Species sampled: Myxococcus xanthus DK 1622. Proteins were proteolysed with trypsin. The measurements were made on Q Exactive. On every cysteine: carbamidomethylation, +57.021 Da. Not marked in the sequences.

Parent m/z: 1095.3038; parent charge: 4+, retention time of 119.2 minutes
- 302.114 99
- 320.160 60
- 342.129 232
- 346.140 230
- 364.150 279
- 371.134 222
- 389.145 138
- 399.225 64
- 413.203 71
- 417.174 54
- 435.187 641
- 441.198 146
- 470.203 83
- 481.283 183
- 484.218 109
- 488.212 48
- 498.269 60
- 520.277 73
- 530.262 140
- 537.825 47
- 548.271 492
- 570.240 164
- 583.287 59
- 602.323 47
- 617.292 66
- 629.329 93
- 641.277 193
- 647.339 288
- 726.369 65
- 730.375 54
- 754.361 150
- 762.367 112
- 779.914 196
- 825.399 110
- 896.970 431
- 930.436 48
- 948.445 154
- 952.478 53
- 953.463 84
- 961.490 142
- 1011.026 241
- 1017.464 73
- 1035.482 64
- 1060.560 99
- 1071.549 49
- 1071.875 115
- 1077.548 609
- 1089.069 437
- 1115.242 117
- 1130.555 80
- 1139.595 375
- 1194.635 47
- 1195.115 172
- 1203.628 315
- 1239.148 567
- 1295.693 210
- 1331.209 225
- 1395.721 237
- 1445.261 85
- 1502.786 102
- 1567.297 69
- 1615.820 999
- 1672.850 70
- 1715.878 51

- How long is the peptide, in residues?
  Its length is 39 residues.

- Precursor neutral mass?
  With 1.00728 as the proton mass, (m/z − 1.00728) × 4 = 4377.186 Da.

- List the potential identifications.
  * DTFALVDWSIPEDVEALAQTGVVEPHPEEELPPLRPPER (prob. 99%)

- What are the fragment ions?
  498.269 y4
481.283 y8++
537.825 y9++
779.914 y13++
520.277 y13+++
896.970 y15++
961.490 y16++
1011.026 y17++
1060.560 y18++
1089.069 y19++
1139.595 y20++
1203.628 y21++
1239.148 y22++
1295.693 y23++
1331.209 y24++
1395.721 y25++
1445.261 y26++
1567.297 y28++
1615.820 y29++
1077.548 y29+++
1115.242 y30+++
1715.878 y31++
364.150 b3
435.187 b4
548.271 b5
647.339 b6
762.367 b7
948.445 b8
1035.482 b9
952.478 y16-H2O++
1195.115 y21-NH3++
346.140 b3-H2O
417.174 b4-H2O
530.262 b5-H2O
629.329 b6-H2O
930.436 b8-H2O
1017.464 b9-H2O
1130.555 b10-H2O
302.114 int. DW
320.160 int. TFA
342.129 int. PED
371.134 int. DWS-H2O
389.145 int. DWS
399.225 int. ALVD
441.198 int. PEDV
488.212 int. VDWS
570.240 int. PEDVE
641.277 int. PEDVEA

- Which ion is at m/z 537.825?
  It is y9++ at m/z 537.825: the last 9 residues (LPPLRPPER), charge 2+.

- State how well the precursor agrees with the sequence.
  Computed m/z 1095.3024, giving +1.3 ppm error.

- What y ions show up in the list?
  y4, y8, y9, y13, y15, y16, y17, y18, y19, y20, y21, y22, y23, y24, y25, y26, y28, y29, y30 and y31.